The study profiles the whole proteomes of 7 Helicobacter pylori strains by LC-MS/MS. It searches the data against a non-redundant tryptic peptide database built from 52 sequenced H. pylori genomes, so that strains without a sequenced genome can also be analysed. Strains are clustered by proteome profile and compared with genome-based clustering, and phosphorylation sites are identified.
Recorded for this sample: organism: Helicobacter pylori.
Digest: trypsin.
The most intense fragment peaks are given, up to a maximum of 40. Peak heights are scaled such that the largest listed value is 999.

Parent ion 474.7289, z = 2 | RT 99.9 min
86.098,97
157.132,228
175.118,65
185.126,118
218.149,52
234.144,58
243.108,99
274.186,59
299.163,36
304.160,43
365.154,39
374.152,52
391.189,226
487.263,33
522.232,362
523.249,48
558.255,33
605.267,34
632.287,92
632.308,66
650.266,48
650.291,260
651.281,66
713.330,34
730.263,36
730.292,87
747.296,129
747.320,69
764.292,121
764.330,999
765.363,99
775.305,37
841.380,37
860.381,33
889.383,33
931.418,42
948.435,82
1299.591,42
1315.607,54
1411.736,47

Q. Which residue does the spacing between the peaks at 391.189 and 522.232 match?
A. The gap is 131.043, which matches methionine (M), residue mass 131.040.

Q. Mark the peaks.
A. 175.118 is y1; 304.160 is y2; 391.189 is y3; 522.232 is y4; 650.291 is y5; 764.330 is y6; 185.126 is b2; 632.287 is y5-H2O; 747.296 is y6-NH3; 374.152 is y6-NH3^2+; 860.381 is y7-NH3; 157.132 is a2; 243.108 is int NQ; 86.098 is immonium L/I

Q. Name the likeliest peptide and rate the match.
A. ALNQMSER [near certain]

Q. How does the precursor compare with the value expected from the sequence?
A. From the calculated m/z, 474.7320, an error of -6.5 ppm follows.

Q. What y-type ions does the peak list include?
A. y1, y2, y3, y4, y5 and y6.